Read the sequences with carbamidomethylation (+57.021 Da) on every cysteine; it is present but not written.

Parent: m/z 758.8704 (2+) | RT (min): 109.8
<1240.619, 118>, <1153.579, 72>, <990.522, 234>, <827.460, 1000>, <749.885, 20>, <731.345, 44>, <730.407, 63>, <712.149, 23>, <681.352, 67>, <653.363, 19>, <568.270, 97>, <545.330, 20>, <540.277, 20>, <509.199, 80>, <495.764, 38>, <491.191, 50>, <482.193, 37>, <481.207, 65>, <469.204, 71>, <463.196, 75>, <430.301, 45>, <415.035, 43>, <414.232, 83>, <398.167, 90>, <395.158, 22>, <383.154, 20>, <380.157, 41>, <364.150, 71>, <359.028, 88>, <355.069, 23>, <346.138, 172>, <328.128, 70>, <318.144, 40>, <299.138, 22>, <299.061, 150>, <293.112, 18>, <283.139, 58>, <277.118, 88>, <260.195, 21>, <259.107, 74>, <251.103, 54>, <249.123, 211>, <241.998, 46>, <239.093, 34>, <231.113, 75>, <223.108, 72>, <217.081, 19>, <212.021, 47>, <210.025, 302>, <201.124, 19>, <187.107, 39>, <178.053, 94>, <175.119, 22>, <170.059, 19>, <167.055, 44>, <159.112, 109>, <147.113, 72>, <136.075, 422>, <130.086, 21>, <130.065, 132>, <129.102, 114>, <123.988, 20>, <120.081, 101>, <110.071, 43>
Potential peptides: {"EFSYYPGQDAVLK": "very strong"}
Modified residues: none | Monoisotopic mass: 1515.7246 Da | Precursor error: +1.1 ppm | Share of listed intensity explained: 66% | Cleavages seen: 9 of 12 | From protein: UDP-glucuronosyltransferase (Ugt49B1, Q9W2J4) | Position in protein: 222-234
Peaks accounted for:
<1240.619, 118> y11, <1153.579, 72> y10, <990.522, 234> y9, <827.460, 1000> y8, <749.885, 20> unknown, <731.345, 44> unknown, <730.407, 63> y7, <712.149, 23> unknown, <681.352, 67> unknown, <653.363, 19> unknown, <568.270, 97> PGQDAV internal, <545.330, 20> y5, <540.277, 20> unknown, <509.199, 80> b4-H2O, <495.764, 38> y9 2+, <491.191, 50> unknown, <482.193, 37> unknown, <481.207, 65> YYPG internal, <469.204, 71> PGQDA internal, <463.196, 75> unknown, <430.301, 45> y4, <415.035, 43> unknown, <414.232, 83> y8 2+, <398.167, 90> PGQD internal, <395.158, 22> unknown, <383.154, 20> unknown, <380.157, 41> unknown, <364.150, 71> b3, <359.028, 88> unknown, <355.069, 23> unknown, <346.138, 172> b3-H2O, <328.128, 70> unknown, <318.144, 40> YPG internal, <299.138, 22> unknown, <299.061, 150> unknown, <293.112, 18> unknown, <283.139, 58> PGQ internal, <277.118, 88> b2, <260.195, 21> y2, <259.107, 74> b2-H2O, <251.103, 54> SY internal, <249.123, 211> a2, <241.998, 46> unknown, <239.093, 34> unknown, <231.113, 75> unknown, <223.108, 72> SY-CO internal, <217.081, 19> unknown, <212.021, 47> unknown, <210.025, 302> unknown, <201.124, 19> unknown, <187.107, 39> unknown, <178.053, 94> unknown, <175.119, 22> unknown, <170.059, 19> unknown, <167.055, 44> unknown, <159.112, 109> unknown, <147.113, 72> y1, <136.075, 422> Imm-Y, <130.086, 21> y1-NH3, <130.065, 132> unknown, <129.102, 114> y1-H2O, <123.988, 20> unknown, <120.081, 101> Imm-F, <110.071, 43> unknown

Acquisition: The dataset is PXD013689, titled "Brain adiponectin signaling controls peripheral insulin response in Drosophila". Sample origin: Drosophila melanogaster. Anti-Myc µMACS immunoprecipitation from whole larval lysate, SDS elution, trypsin digestion, nanoLC-MS/MS on EASY-nLC 1000 with Q Exactive Plus; Mascot/Proline identification, spectral-count quantification with an edgeR negative-binomial test. Digest: trypsin.